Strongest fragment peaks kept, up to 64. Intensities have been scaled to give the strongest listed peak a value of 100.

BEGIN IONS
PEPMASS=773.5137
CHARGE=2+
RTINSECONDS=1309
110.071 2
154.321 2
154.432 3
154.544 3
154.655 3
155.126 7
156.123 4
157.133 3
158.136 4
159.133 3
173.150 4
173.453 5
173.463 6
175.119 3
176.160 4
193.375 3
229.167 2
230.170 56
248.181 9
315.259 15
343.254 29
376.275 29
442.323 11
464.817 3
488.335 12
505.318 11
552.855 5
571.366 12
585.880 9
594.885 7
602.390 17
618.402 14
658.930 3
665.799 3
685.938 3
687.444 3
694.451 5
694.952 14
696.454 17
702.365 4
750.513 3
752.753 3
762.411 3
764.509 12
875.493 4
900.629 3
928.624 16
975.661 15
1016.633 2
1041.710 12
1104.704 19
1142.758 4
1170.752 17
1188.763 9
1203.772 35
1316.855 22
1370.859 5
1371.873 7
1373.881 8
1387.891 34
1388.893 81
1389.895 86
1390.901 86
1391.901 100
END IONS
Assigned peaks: whole tag at 230.170, a1 at 315.259, b1 at 343.254, y1 at 376.275, b2 at 442.323, b4 2+ at 464.817, y4 2+ at 488.335, y2 at 505.318, y5 2+ at 552.855, b3 at 571.366, b6 2+ at 585.880, y6 2+ at 602.390, y3 at 618.402, p-H2O 2+ at 764.509, a4 at 900.629, b4 at 928.624, y4 at 975.661, b5 at 1041.710, y5 at 1104.704, a6 at 1142.758, b6 at 1170.752, y6 at 1203.772
Peptide matches:
- [TMT6plex]-IVEK[TMT6plex]LEK[TMT6plex] (weak)
- [TMT6plex]-LVEK[TMT6plex]LEK[TMT6plex] (very weak)

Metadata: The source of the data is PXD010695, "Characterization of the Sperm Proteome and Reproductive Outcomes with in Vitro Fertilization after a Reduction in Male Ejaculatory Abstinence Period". The sample was obtained from Homo sapiens. Recorded for this sample: material: sperm from semen; clinical group: normal. Digestion was done with trypsin. The fragmentation method was HCD, and the measurements were made on Orbitrap Fusion.